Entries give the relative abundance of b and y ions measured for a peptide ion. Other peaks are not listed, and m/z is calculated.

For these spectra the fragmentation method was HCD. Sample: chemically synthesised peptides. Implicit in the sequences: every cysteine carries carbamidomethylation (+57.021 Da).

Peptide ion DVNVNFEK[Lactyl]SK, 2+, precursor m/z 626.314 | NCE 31
147.113	11	y1
215.103	71	b2
234.145	18	y2
329.146	81	b3
355.690	1	y5++
412.711	1	y6++
428.214	9	b4
434.261	26	y3
462.245	4	y7++
519.267	1	y8++
542.257	4	b5
553.262	1	b9++
563.304	31	y4
689.325	2	b6
710.372	37	y5
818.368	1	b7
824.415	100	y6
923.483	32	y7
1018.484	1	b8
1037.526	38	y8

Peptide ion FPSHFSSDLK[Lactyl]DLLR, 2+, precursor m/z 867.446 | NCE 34
175.119	22	y1
245.128	9	b2
288.203	4	y2
332.160	4	b3
401.287	29	y3
469.219	22	b4
516.314	7	y4
616.288	9	b5
667.307	3	b11++
701.870	35	y11++
703.320	2	b6
716.430	8	y5
745.386	11	y12++
793.912	25	y13++
829.514	31	y6
905.379	5	b8
944.541	11	y7
1018.463	3	b9
1031.573	24	y8
1118.605	100	y9
1218.579	1	b10
1265.674	96	y10
1333.606	5	b11
1402.733	15	y11
1446.690	2	b12
1489.765	36	y12
1559.774	2	b13
1586.817	3	y13

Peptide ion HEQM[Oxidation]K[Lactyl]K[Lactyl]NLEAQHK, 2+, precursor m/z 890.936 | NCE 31
147.113	8	y1
267.109	100	b2
284.172	92	y2
395.167	7	b3
412.230	11	y3
483.267	38	y4
528.743	4	b7++
542.203	11	b4
585.285	12	b8++
612.310	19	y5
620.338	1	y9++
649.806	2	b9++
685.324	1	b10++
725.394	11	y6
742.319	10	b5
749.354	6	b11++
757.885	9	y11++
817.883	14	b12++
822.406	4	y12++
839.437	14	y7
942.435	6	b6
1039.553	22	y8
1056.478	8	b7
1169.562	5	b8
1239.669	6	y9
1298.604	17	b9
1369.642	9	b10
1386.705	8	y10
1497.700	27	b11
1514.763	13	y11
1643.806	4	y12

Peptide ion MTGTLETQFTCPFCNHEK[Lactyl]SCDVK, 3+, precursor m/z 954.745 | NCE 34
147.113	74	y1
233.095	67	b2
246.181	100	y2
290.117	14	b3
304.639	12	y5++
361.208	19	y3
391.165	30	b4

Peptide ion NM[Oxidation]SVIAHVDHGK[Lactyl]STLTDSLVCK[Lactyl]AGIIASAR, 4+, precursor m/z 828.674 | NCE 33
175.119	11	y1
246.156	5	y2
262.086	9	b2
333.188	19	y3
393.185	3	b11+++
404.225	26	y4
448.186	3	b4
479.788	3	y9++
517.309	47	y5
561.270	3	b5
630.393	11	y6
632.304	4	b17+++
632.307	4	b6
661.314	5	b18+++
687.415	100	y7
689.333	5	b12++
758.452	77	y8
769.366	2	b7
783.372	7	b14++
839.914	17	b15++
868.435	4	b8
890.438	7	b16++
947.952	24	b17++
958.568	29	y9
983.461	28	b9
991.468	37	b18++
1048.010	17	b19++
1097.544	15	b20++
1177.542	10	b11
1377.658	5	b12
1417.783	3	y13

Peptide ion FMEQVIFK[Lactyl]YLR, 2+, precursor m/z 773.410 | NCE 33
175.119	41	y1
279.116	28	b2
288.203	6	y2
408.159	12	b3
451.266	16	y3
536.217	8	b4
634.356	3	y9++
635.286	5	b5
651.382	24	y4
798.451	59	y5
911.535	100	y6
1010.603	53	y7
1138.662	38	y8
1267.704	50	y9
1398.745	4	y10